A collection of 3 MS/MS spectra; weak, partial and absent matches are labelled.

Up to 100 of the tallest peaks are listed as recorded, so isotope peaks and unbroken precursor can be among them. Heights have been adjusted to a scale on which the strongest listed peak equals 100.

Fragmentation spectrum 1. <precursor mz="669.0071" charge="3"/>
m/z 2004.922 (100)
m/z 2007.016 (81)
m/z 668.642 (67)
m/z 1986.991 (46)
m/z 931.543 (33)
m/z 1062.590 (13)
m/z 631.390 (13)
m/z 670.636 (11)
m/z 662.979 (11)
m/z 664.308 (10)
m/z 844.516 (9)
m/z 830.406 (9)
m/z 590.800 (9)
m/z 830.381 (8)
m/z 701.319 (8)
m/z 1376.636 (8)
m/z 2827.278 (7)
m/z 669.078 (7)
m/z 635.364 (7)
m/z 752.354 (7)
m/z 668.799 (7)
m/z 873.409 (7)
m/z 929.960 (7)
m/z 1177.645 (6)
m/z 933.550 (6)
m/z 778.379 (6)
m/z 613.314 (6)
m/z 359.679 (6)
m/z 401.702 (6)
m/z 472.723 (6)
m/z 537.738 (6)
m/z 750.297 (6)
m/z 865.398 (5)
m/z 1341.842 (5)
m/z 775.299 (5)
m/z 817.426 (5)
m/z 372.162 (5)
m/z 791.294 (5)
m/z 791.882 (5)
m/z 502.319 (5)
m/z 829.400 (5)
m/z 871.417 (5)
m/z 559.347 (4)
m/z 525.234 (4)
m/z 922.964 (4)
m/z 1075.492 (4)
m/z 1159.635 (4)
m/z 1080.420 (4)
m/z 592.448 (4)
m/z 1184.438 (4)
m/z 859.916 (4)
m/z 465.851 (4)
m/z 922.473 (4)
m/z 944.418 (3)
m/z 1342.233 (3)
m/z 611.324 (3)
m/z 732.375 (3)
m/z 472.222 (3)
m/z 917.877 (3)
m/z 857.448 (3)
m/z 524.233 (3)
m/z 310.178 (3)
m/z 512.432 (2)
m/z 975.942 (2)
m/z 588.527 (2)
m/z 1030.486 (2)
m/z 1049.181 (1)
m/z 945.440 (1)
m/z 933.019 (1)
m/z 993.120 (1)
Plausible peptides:
  YHAESLQNMSK[hydroxyisobutyryl]QELIK, more likely than not
  YHAESLQNMSKQELIK[hydroxyisobutyryl], less likely
The site of the modification is ambiguous.
Peak annotations, assuming the first: {"372.162": "b3", "472.222": "b8++", "502.319": "y4", "537.738": "b9++", "701.319": "b6", "752.354": "b12++", "817.426": "y13++", "829.400": "b7", "844.516": "y6", "873.409": "b14++", "929.960": "b15++", "931.543": "y7", "1062.590": "y8"}

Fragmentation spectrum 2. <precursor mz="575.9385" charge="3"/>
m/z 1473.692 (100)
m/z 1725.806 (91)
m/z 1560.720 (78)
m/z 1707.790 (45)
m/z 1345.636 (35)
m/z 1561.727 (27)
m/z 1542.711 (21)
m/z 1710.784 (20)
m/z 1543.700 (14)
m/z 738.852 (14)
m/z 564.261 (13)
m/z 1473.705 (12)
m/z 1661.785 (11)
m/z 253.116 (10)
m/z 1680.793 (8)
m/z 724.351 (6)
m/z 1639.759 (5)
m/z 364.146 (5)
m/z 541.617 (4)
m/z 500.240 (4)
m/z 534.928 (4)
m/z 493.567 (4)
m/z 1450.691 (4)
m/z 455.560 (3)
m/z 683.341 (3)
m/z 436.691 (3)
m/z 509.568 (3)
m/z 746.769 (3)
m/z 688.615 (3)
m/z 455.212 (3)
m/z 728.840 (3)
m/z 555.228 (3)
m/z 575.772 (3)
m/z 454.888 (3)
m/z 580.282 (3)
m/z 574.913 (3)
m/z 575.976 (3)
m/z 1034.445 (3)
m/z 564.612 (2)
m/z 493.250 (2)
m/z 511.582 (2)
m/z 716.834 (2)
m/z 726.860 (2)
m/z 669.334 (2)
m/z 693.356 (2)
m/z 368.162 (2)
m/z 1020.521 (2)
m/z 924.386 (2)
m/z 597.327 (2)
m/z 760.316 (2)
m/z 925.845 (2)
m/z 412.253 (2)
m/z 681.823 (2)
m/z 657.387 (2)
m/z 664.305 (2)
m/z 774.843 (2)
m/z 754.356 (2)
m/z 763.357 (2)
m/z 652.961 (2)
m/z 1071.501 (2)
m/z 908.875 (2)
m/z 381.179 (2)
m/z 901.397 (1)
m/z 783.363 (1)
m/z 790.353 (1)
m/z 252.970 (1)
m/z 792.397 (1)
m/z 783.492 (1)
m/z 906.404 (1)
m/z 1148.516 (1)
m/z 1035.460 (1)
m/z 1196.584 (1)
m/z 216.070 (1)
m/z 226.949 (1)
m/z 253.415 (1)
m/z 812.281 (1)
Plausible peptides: none found

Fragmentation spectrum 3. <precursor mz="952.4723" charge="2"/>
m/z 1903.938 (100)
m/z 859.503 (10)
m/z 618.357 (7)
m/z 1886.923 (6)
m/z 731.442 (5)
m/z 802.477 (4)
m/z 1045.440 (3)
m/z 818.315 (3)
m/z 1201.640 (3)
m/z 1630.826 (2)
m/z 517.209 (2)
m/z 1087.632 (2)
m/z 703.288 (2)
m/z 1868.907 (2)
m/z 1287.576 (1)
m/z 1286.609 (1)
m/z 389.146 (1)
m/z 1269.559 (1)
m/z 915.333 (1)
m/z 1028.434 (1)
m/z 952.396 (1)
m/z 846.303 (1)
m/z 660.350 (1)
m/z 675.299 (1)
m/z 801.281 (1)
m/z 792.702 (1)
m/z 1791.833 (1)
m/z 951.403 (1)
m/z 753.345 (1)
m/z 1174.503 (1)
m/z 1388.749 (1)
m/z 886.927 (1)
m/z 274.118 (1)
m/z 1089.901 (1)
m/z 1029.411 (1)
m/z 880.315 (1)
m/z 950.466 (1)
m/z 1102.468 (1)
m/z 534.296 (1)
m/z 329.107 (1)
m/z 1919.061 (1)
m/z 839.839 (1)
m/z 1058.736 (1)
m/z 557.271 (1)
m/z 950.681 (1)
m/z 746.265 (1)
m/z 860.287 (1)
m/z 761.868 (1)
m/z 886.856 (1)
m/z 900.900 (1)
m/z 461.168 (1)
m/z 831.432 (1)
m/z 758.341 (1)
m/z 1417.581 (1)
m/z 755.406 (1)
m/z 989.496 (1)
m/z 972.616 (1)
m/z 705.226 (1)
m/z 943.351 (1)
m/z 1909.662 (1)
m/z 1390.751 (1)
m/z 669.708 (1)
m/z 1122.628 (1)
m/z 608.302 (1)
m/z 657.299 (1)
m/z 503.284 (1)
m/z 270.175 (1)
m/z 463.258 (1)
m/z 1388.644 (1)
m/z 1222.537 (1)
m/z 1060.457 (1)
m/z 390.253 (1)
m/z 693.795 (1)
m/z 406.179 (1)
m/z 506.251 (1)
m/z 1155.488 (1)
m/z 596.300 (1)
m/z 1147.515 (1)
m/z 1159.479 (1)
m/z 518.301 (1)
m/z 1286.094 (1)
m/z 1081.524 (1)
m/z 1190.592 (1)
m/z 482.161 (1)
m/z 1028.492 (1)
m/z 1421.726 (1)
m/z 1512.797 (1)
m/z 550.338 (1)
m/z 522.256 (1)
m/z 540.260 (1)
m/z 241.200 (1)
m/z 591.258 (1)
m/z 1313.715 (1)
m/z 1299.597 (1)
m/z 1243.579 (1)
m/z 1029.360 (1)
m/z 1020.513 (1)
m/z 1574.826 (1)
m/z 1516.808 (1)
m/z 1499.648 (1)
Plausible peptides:
  IC[Carbamidomethyl]DQWDNLGALTQK[hydroxyisobutyryl]R, highly likely
Calculated monoisotopic mass: 1902.9258 Da; Precursor error: +2.2 ppm; Bonds covered: 9 of 14; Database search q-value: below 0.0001; Organism: Mus musculus
Peak annotations: {"274.118": "b2", "389.146": "b3", "517.209": "b4", "618.357": "y4", "703.288": "b5", "731.442": "y5", "801.281": "b6-NH3", "802.477": "y6", "818.315": "b6", "859.503": "y7", "886.927": "y14-H2O++", "915.333": "b7-NH3", "1045.440": "b8", "1102.468": "b9", "1155.488": "b10-H2O", "1269.559": "b11-NH3", "1630.826": "y13", "1903.938": "precursor"}

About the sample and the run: Sample organism: Mus musculus. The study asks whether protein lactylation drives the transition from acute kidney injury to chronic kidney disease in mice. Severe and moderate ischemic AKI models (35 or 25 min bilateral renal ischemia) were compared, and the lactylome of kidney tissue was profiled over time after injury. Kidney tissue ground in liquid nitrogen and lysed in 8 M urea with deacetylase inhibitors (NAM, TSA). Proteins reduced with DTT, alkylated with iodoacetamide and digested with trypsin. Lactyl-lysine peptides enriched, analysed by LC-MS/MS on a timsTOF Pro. Proteins were subjected to digestion with trypsin. The measurements were made on timsTOF Pro. Fragments with a clear isotope pattern were recalculated as singly charged ions.